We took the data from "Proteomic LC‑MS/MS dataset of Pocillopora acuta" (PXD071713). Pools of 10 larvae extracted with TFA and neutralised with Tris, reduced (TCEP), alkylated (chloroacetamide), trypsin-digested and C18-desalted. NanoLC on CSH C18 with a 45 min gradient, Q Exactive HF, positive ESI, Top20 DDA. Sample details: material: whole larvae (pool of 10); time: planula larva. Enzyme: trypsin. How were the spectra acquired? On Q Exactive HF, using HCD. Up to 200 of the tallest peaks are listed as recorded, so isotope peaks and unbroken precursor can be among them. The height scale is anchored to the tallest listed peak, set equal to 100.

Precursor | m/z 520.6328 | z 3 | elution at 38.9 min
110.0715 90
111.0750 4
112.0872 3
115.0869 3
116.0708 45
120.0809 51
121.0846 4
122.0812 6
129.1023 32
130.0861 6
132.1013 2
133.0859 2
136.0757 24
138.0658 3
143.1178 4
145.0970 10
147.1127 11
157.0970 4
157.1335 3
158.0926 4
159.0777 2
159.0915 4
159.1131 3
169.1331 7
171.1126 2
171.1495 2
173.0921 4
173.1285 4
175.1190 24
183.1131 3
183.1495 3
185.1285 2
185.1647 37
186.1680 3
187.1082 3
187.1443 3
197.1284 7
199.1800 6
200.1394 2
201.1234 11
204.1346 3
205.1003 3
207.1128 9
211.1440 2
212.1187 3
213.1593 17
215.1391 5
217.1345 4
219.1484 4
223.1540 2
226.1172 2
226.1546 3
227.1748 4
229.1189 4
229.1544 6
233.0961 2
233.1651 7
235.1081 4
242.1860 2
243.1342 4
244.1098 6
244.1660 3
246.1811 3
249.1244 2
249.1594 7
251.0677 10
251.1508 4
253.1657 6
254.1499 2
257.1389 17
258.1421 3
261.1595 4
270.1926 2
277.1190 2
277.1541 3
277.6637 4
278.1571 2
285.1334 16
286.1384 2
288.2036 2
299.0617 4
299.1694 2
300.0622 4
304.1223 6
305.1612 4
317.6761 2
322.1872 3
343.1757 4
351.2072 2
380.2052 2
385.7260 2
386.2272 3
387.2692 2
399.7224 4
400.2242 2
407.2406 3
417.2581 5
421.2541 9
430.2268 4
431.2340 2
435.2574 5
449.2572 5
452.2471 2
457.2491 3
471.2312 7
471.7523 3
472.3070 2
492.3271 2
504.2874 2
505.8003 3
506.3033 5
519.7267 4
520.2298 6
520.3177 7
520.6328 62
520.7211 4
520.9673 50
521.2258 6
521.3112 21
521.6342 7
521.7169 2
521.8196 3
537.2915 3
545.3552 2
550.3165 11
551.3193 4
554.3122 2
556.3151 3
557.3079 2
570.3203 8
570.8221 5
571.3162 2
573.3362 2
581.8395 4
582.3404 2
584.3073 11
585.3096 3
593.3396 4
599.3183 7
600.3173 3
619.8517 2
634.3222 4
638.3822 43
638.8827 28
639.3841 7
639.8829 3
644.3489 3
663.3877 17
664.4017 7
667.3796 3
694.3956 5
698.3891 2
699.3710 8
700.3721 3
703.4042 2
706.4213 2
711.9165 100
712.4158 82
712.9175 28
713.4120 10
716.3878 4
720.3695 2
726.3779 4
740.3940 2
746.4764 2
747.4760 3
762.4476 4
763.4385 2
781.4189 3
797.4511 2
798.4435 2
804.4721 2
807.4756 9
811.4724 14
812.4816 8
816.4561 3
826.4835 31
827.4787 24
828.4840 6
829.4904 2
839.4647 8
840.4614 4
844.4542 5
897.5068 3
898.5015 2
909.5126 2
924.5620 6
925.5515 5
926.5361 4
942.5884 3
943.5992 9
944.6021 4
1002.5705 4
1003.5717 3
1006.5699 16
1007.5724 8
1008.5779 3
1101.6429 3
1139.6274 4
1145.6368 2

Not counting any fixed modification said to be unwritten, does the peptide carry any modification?
Negative.

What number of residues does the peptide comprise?
12 residues.

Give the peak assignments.
110.0715 imm H; 111.0750 imm H isotope; 112.0872 imm R-NH3; 120.0809 imm F; 121.0846 imm F isotope; 158.0926 y1-NH3; 175.1190 y1; 185.1647 VL-CO internal; 186.1680 VL-CO internal isotope; 201.1234 EV-CO internal; 213.1593 VL internal; 215.1391 LE-CO internal; 229.1189 EV internal; 233.1651 FI-CO internal; 243.1342 LE internal; 257.1389 a2; 258.1421 a2 isotope; 261.1595 FI internal; 270.1926 IR internal; 277.6637 b4++; 285.1334 b2; 286.1384 b2 isotope; 305.1612 y2-NH3; 317.6761 b5-NH3++; 322.1872 y2; 380.2052 b3-H2O; 399.7224 b6++; 400.2242 b6++ isotope; 417.2581 FIR internal; 421.2541 y3; 449.2572 b7++; 505.8003 b8++; 520.6328 precursor+++; 520.9673 precursor+++ isotope; 537.2915 b4-NH3; 554.3122 b4; 570.3203 b9++; 570.8221 b9++ isotope; 581.8395 y9++; 582.3404 y9++ isotope; 619.8517 b10++; 638.3822 y10++; 638.8827 y10++ isotope; 639.3841 y10++ 2nd isotope; 639.8829 y10++ 3rd isotope; 663.3877 y5; 703.4042 y11-NH3++; 711.9165 y11++; 712.4158 y11++ isotope; 712.9175 y11++ 2nd isotope; 762.4476 y6; 781.4189 b6-NH3; 798.4435 b6; 897.5068 b7; 909.5126 y7; 1006.5699 y8; 1007.5724 y8 isotope; 1008.5779 y8 2nd isotope; 1139.6274 b9; 1145.6368 y9-NH3

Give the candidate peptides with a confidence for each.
{"HFIRPFVLEVFR": 0.99}

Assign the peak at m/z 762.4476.
Ion: y6. m/z: 762.4476. Corresponds to the last 6 residues (VLEVFR), charge 1+.

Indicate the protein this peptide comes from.
Uncharacterized protein (pdam_00000747, A0A3M6TVN0, Pocillopora damicornis), residues 258 to 269; the same sequence is also encoded elsewhere (other genes: 1).

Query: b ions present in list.
b2, b4, b6, b7, b8, b9 and b10.